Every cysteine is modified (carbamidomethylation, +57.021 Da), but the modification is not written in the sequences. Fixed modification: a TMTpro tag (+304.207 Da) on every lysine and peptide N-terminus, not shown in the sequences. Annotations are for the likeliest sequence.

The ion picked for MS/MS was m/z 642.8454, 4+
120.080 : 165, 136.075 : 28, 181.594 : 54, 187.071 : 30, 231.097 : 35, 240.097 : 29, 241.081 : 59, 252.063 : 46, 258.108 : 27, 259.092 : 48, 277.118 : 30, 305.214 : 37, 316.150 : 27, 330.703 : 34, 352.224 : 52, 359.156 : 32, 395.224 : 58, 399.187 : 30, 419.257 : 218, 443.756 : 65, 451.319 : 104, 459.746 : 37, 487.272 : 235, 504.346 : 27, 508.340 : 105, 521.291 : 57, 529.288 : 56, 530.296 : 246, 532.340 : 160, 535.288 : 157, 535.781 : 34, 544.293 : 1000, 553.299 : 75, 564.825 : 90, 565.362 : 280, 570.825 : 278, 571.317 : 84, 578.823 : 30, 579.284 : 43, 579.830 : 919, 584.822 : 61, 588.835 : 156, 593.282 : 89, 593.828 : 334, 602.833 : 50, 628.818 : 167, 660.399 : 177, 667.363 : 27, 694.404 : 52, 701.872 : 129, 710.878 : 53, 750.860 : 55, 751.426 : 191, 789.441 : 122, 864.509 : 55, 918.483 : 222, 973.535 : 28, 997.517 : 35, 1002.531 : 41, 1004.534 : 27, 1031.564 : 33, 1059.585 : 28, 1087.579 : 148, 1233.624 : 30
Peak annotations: 451.319 = y1 +K | 508.340 = y2 +G | 565.362 = y3 +G | 694.404 = y4 +E | 751.426 = y5 +G | 864.509 = y6 +L | 419.257 = b1 +N | 532.340 = b2 +L | 660.399 = b3 +Q | 789.441 = b4 +E | 918.483 = b5 +E | 1031.564 = b6 +I | 1233.624 = b8 +SD | 602.833 = y9-H2O++ | 504.346 = a2 | 316.150 = int(ISD) | 359.156 = int(TEQ) | 305.214 = whole tag
Suggested sequence: NLQEEISDLTEQLGEGGK
P(correct): 99%
Modified residues: only the fixed ones
Calculated monoisotopic mass: 2567.3576 Da
Species: Mus musculus
Order taken from the database: S7-D8, L9-Q12

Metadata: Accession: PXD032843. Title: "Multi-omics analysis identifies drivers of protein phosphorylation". Species: Mus musculus. Peptides were generated by digestion with trypsin. Fragmentation mode: HCD.